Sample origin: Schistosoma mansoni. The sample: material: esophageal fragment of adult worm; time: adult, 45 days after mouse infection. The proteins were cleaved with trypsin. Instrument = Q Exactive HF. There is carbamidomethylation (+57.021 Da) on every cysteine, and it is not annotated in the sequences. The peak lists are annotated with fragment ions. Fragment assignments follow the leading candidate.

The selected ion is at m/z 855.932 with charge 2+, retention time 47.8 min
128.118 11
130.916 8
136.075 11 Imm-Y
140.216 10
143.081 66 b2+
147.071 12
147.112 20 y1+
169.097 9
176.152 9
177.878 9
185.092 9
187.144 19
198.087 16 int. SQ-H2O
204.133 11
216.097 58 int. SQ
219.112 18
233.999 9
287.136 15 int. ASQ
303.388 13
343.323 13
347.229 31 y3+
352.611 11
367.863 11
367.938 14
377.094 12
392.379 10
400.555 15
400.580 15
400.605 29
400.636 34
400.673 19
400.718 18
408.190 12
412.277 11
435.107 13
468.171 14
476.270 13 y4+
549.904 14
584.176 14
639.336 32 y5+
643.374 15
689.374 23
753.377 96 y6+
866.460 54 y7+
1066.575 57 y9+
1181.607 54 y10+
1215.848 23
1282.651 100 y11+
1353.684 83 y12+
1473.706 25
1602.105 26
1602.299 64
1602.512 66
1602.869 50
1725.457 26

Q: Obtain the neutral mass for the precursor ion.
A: Neutral mass = 2 × (m/z − 1.00728) = 1709.849 Da.

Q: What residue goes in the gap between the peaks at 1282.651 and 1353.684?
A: Between the peaks lies a gap of 71.033, matching alanine (A), for which the residue mass is 71.037.

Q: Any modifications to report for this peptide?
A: No, none to report.

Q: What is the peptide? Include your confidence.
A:
  AASQATDSLINYETVK 0.99

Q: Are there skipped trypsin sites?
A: Missed cleavages: none.

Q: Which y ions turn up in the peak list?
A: y1, y3, y4, y5, y6, y7, y9, y10, y11 and y12.